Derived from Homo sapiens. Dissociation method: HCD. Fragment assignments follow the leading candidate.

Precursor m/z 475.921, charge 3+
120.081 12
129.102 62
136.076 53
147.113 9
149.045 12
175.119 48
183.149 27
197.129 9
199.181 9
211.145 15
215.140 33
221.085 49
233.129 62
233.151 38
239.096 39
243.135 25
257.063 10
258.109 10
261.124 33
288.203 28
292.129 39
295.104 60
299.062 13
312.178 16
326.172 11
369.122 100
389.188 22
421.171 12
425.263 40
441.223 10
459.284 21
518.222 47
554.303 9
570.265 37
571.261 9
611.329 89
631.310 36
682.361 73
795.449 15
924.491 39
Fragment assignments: 136.08 is immonium Y, 175.12 is y1, 183.15 is a2, 211.15 is b2, 258.11 is internal AGE, 288.20 is y2, 421.17 is internal YQE, 425.26 is y3, 518.22 is internal PYQE, 554.30 is y4, 611.33 is y5, 631.31 is b5, 682.36 is y6, 795.45 is y7, 924.49 is y8
Match: IPYQEIAGEHLR 0.99
Modifications: none | Elemental formula: C64H100N18O19 | Calculated monoisotopic mass: 1424.7412 Da | Matched intensity: 42% | Protein: Glypican-6 (GPC6, Q9Y625) | Residues: 47-58 | Observed mass: 1424.741 Da | Order taken from the database: I1-P2, Y3-Q4